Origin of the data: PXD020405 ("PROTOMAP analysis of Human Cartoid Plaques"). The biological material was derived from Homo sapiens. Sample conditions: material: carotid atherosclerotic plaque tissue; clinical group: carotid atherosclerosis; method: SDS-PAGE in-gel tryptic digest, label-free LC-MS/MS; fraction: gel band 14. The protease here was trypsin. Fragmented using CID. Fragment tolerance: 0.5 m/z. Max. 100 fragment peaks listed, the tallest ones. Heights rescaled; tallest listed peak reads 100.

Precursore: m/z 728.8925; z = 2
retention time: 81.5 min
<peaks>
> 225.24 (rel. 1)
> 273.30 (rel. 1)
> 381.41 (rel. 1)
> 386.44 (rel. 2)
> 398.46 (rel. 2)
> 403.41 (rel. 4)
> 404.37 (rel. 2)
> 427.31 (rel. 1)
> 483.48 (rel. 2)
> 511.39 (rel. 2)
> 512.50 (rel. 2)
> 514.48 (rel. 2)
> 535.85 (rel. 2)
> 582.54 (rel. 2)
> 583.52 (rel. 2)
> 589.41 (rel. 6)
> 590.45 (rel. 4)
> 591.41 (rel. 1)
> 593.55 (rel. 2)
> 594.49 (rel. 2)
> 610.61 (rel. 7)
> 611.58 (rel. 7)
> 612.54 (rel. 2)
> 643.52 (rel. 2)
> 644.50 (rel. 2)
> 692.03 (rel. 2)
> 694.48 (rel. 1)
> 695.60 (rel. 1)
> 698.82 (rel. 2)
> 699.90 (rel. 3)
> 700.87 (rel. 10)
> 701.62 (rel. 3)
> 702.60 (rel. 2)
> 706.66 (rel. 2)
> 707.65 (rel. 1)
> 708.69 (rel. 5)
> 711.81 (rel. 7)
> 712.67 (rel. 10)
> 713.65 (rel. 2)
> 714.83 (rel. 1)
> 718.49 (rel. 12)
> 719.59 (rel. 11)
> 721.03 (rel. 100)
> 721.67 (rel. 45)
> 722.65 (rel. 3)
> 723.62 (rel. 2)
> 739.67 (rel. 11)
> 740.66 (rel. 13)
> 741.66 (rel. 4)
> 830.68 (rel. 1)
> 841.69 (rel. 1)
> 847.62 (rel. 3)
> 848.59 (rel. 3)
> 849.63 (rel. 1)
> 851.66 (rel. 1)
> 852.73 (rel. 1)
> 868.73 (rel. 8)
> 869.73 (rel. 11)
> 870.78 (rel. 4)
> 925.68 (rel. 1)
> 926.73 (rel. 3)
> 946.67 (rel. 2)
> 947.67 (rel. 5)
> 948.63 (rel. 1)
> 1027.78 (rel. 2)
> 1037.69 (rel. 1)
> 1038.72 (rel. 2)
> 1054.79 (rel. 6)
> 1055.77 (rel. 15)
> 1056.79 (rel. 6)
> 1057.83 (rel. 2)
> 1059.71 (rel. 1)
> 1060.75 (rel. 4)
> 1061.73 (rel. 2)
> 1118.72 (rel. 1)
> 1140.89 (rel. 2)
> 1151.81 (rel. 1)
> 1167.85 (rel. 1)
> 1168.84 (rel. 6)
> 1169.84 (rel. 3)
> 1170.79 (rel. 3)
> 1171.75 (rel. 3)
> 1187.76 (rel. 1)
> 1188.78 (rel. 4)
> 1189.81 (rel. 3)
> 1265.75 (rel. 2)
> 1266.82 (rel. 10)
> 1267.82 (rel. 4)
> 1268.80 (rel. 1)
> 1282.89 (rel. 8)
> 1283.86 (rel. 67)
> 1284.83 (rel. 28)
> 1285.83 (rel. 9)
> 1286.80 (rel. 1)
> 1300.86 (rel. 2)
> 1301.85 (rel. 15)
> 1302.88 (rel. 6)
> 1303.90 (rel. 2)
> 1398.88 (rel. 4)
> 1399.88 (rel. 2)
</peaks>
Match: RIQLVEEE(cam)LDR
Reliability: fairly high, 85%
Close rivals: another sequence or form - very low, 15%
Mods: carbamidomethylation on E8 | Molecular formula: C61H105N19O22 | Error: +1.6 ppm | Share of listed intensity explained: 36% | Backbone bonds with an ion: 7 of 10 | Measured neutral mass: 1455.770 Da
Assignments:
m/z 1283.86: y10-NH3
m/z 721.67: b6-H2O
m/z 1284.83: y10-NH3 M+1
m/z 718.49: y5
m/z 739.67: b6
m/z 1282.89: b10
m/z 868.73: b7
m/z 610.61: b5
m/z 589.41: y4
m/z 1054.79: b8
m/z 403.41: y3
m/z 847.62: y6
m/z 946.67: y7
m/z 1300.86: y10
m/z 1265.75: b10-NH3
m/z 483.48: a4